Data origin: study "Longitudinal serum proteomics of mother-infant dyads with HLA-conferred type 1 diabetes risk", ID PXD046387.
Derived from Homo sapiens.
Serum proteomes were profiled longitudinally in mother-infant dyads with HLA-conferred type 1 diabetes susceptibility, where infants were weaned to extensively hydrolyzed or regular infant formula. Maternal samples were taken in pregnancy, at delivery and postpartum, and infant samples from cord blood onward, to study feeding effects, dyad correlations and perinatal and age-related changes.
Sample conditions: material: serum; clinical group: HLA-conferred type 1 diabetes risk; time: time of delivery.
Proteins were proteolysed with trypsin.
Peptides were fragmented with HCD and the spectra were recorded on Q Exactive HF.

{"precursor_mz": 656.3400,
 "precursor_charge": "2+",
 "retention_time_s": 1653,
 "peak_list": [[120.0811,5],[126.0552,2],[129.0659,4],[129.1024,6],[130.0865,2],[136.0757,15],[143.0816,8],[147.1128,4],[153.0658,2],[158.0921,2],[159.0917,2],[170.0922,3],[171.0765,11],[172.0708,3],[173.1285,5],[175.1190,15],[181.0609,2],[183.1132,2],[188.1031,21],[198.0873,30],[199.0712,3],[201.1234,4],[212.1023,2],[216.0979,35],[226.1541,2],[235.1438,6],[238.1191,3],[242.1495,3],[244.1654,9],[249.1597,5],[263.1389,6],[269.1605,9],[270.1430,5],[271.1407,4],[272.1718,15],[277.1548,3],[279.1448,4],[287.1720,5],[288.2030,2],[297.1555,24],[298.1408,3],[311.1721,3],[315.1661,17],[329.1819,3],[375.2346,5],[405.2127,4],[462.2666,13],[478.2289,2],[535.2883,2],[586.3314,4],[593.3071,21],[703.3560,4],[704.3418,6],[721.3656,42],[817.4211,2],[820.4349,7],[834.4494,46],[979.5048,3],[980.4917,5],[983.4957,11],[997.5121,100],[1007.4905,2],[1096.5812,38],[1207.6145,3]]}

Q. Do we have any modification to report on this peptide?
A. Yes, it has oxidation on M7.

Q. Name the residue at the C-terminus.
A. Arginine, symbol R.

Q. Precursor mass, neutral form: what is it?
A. The value is 1310.665 Da, the product of (m/z − 1.00728) and 2.

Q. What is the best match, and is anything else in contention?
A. NTLYLQM(+15.99)GSLR 99%

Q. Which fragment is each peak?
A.
immonium Y	136.0757
y1-NH3	158.0921
y1	175.1190
a2	188.1031
b2-H2O	198.0873
b2-NH3	199.0712
b2	216.0979
y2	288.2030
b3-H2O	311.1721
b3	329.1819
y3	375.2346
internal-YLQ	405.2127
y7	820.4349
y8	983.4957
y9	1096.5812

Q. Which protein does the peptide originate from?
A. Immunoglobulin heavy variable 3-64 (IGHV3-64, A0A075B6Q5), residues 97 to 107.

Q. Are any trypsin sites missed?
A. None present.

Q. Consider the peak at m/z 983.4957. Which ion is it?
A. m/z 983.4957 represents y8, namely the last 8 residues (YLQMGSLR), charge 1+.

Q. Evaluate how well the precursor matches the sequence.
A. +0.1 ppm, based on a calculated m/z of 656.3399.